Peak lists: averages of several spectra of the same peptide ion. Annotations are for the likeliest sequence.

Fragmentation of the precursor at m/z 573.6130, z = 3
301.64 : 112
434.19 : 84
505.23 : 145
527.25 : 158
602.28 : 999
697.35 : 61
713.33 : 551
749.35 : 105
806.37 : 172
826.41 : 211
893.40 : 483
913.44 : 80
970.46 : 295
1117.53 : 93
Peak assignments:
mz,ion
434.19,y4
505.23,y5 +A
602.28,y6 +P
301.64,y6++
749.35,y7 +F
806.37,y8 +G
893.40,y9 +S
527.25,b5
713.33,b6 +W
826.41,b7 +I
913.44,b8 +S
970.46,b9 +G
1117.53,b10 +F
Top candidate: SRPADWISGFPASDGR
Probability: 99%
Theoretical neutral mass: 1717.8172 Da | Bond coverage: 8 of 15

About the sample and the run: The sample was prepared from Zea mays. The spectra were recorded with CID fragmentation.